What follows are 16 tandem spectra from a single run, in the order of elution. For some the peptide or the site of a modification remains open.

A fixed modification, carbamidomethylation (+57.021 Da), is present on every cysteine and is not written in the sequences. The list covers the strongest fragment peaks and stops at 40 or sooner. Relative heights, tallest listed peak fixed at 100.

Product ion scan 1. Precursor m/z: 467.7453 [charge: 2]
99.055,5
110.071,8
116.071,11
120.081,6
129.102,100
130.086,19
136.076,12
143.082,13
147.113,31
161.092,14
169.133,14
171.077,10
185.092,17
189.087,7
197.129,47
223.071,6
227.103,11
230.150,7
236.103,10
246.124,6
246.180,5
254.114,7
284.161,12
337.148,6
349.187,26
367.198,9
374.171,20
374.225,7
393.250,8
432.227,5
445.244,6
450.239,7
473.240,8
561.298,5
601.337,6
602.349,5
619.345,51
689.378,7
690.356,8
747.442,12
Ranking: {"GSTSDVLQK": "likely"}
Fragment assignments:
* 147.113 = y1 +K
* 602.349 = y5
* 689.378 = y6 +S
* 129.102 = y1-H2O
* 130.086 = y1-NH3

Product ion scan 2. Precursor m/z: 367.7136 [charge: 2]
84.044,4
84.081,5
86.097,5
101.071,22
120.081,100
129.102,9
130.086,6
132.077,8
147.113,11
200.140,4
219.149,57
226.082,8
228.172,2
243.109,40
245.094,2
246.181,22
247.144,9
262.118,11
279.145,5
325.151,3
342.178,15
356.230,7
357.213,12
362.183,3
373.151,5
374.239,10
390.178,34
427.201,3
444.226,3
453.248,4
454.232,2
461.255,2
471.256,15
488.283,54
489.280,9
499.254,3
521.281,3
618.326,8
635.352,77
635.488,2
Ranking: unidentified

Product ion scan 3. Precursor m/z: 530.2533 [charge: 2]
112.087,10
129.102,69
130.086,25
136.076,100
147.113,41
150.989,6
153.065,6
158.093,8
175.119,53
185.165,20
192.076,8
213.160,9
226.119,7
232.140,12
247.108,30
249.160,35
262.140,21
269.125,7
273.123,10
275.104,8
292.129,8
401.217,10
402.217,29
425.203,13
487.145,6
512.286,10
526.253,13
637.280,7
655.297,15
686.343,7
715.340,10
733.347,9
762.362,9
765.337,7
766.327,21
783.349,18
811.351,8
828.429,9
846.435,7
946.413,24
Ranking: {"IYQETYDK": "near certain"}
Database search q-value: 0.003
Fragment assignments:
* 147.113 = y1 +K
* 262.140 = y2 +D
* 425.203 = y3 +Y
* 526.253 = y4 +T
* 655.297 = y5 +E
* 783.349 = y6 +Q
* 946.413 = y7 +Y
* 129.102 = y1-H2O
* 130.086 = y1-NH3
* 637.280 = y5-H2O
* 765.337 = y6-H2O
* 766.327 = y6-NH3
* 249.160 = a2
* 292.129 = int. YQ
* 136.076 = immonium Y

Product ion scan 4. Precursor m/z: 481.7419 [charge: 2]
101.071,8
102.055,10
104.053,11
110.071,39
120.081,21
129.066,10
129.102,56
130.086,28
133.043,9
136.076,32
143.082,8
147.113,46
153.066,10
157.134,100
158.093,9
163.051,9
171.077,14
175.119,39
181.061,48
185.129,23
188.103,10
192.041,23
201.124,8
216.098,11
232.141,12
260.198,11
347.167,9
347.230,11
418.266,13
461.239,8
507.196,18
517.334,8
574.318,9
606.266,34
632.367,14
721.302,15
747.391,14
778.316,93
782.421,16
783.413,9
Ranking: {"NTDDVASIK": "near certain"}
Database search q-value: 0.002
Fragment assignments:
* 147.113 = y1 +K
* 260.198 = y2 +I
* 347.230 = y3 +S
* 418.266 = y4 +A
* 517.334 = y5 +V
* 632.367 = y6 +D
* 747.391 = y7 +D
* 216.098 = b2 +NT
* 129.102 = y1-H2O
* 130.086 = y1-NH3
* 201.124 = y4-NH3(2+)
* 188.103 = a2

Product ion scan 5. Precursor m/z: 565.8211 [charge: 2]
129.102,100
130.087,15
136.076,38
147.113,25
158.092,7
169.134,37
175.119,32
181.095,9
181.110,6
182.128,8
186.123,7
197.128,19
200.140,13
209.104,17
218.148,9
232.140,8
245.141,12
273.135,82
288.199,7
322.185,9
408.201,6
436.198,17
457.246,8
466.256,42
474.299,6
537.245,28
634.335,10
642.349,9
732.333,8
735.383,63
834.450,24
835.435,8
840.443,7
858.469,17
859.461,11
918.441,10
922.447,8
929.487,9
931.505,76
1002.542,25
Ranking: {"KAPVTCSIVR": "near certain"}
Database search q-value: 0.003
Fragment assignments:
* 175.119 = y1 +R
* 634.335 = y5
* 735.383 = y6 +T
* 834.450 = y7 +V
* 931.505 = y8 +P
* 466.256 = y8(2+)
* 1002.542 = y9 +A
* 200.140 = b2 +KA
* 158.092 = y1-NH3
* 457.246 = y8-H2O(2+)
* 182.128 = b2-H2O

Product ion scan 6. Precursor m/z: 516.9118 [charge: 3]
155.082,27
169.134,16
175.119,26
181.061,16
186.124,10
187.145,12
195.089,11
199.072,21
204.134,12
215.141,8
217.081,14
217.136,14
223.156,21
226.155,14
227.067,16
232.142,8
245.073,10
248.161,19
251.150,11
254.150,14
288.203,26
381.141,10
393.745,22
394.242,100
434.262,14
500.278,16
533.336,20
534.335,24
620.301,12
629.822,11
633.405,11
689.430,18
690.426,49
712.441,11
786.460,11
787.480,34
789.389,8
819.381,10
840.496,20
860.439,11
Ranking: unassigned

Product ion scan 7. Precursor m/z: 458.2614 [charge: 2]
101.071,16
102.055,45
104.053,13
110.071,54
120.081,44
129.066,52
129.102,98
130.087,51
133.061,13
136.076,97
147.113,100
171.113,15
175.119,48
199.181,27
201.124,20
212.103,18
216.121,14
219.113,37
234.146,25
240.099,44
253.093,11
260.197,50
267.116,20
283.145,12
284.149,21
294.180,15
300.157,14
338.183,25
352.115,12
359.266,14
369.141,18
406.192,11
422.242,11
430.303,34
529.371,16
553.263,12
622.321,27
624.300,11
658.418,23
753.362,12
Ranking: {"EQEVAVLK": "near certain"}
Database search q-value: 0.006
Fragment assignments:
* 147.113 = y1 +K
* 260.197 = y2 +L
* 359.266 = y3 +V
* 430.303 = y4 +A
* 529.371 = y5 +V
* 658.418 = y6 +E
* 129.102 = y1-H2O
* 130.087 = y1-NH3
* 240.099 = b2-H2O
* 369.141 = b3-H2O
* 102.055 = a1
* 300.157 = int. EVA
* 101.071 = immonium Q

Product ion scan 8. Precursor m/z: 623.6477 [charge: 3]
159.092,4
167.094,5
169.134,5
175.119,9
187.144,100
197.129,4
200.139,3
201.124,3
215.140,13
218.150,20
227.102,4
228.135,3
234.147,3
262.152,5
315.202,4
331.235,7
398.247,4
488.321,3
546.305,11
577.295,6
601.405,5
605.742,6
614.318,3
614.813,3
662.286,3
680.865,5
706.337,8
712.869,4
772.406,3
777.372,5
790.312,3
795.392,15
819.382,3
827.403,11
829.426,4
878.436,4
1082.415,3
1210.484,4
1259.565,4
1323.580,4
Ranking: unidentified

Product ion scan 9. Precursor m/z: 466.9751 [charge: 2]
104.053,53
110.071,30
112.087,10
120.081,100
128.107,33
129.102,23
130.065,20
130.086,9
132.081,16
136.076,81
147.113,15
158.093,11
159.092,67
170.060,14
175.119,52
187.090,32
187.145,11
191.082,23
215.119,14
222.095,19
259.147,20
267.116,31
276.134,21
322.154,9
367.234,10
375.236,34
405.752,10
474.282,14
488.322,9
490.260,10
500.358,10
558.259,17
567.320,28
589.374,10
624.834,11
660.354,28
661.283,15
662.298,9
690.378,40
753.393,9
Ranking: not identified

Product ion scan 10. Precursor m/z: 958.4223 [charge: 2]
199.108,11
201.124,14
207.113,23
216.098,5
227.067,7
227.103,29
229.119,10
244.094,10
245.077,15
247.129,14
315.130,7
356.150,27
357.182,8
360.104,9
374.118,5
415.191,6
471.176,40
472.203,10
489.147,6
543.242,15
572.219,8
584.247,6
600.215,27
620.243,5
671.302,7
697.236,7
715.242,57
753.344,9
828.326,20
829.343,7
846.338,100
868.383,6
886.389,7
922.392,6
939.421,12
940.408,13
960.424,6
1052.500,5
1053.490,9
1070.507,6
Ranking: {"DLQDAQNTALPEEDEDL": "near certain"}
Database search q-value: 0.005
Fragment assignments:
* 247.129 = y2 +DL
* 620.243 = y5 +EDE
* 846.338 = y7 +PE
* 229.119 = b2 +DL
* 357.182 = b3 +Q
* 472.203 = b4 +D
* 543.242 = b5 +A
* 671.302 = b6 +Q
* 886.389 = b8 +NT
* 1070.507 = b10 +AL
* 828.326 = y7-H2O
* 868.383 = b8-H2O
* 939.421 = b9-H2O
* 940.408 = b9-NH3
* 1052.500 = b10-H2O
* 1053.490 = b10-NH3
* 201.124 = a2
* 199.108 = int. PE-CO
* 216.098 = int. NT
* 227.067 = int. ED-H2O
* 227.103 = int. PE
* 244.094 = int. QD
* 245.077 = int. ED
* 315.130 = int. QDA
* 360.104 = int. DED
* 374.118 = int. EED
* 415.191 = int. AQNT
* 471.176 = int. PEED
* 489.147 = int. EDED
* 600.215 = int. PEEDE
* 715.242 = int. PEEDED

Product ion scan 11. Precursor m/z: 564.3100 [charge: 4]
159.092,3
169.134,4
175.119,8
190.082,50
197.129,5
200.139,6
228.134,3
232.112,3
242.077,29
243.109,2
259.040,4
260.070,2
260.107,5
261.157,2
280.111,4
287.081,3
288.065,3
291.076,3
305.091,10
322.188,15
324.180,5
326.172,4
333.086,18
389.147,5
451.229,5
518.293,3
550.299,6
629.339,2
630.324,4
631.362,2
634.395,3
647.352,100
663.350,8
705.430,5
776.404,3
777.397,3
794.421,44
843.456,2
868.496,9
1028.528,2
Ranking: no reliable match

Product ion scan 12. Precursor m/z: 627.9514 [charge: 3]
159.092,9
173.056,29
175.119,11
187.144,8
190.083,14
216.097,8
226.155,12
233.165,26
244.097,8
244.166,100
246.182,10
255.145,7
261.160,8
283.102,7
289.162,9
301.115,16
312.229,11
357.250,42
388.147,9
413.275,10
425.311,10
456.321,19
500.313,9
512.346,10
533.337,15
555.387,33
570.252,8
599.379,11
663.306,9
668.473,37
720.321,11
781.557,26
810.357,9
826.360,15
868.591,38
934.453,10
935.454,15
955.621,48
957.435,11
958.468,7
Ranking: {"AGSFHFYFVYDNAESK": "likely"}
Fragment assignments:
* 663.306 = y6
* 826.360 = y7 +Y
* 216.097 = b3 +AGS
* 810.357 = b7
* 957.435 = b8 +F
Probable second peptide in the scan: GDQSSLIVVLPK, 2+, precursor 628.37. Ions: b2 173.056, y2 244.166, b3 301.115, y3 357.250, b4 388.147, y4 456.321, y5 555.387, y6 668.473, y7 781.557, y8 868.591, y9 955.621

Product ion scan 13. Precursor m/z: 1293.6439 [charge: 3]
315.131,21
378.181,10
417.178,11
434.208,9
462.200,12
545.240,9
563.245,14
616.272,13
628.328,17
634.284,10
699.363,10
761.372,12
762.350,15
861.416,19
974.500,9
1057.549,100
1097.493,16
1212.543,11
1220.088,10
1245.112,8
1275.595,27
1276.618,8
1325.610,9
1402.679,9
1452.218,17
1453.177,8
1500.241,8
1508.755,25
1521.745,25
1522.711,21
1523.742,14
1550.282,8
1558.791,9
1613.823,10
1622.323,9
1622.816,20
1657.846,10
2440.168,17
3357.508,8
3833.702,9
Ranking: no peptide assigned

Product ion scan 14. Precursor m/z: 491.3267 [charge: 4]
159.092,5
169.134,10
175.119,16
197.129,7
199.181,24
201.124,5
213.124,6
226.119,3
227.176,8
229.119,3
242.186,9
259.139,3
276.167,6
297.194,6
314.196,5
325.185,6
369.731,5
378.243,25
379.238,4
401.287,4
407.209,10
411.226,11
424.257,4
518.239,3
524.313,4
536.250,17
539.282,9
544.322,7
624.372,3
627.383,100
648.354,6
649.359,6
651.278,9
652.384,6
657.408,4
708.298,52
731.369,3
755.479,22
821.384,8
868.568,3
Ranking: none found

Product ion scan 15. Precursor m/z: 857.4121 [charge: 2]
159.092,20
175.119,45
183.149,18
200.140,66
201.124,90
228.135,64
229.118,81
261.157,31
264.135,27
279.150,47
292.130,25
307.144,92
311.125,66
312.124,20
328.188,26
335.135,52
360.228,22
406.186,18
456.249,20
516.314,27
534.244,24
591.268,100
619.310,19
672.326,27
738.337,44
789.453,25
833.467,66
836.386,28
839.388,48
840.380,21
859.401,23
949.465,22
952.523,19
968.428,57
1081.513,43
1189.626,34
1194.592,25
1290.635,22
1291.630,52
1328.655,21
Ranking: {"DIVQYIADKEDIYE": "likely"}
Fragment assignments:
* 311.125 = y2 +YE
* 229.118 = b2 +DI
* 328.188 = b3 +V
* 456.249 = b4 +Q
* 619.310 = b5 +Y
* 1290.635 = b11
* 201.124 = a2

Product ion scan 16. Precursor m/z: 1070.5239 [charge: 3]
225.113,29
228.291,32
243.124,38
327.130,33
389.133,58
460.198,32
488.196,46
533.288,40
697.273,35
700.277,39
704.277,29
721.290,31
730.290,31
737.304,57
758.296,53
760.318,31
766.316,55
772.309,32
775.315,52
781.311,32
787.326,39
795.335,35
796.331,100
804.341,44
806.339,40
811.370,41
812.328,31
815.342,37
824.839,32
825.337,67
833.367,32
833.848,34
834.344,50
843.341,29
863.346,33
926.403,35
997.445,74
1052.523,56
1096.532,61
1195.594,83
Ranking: none found

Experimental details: Sample organism: Bombyx mori. The sample: material: whole animal; time: egg, freshly laid (white); stage: egg. Cleavage enzyme: trypsin. Setup: Orbitrap Exploris 480, HCD.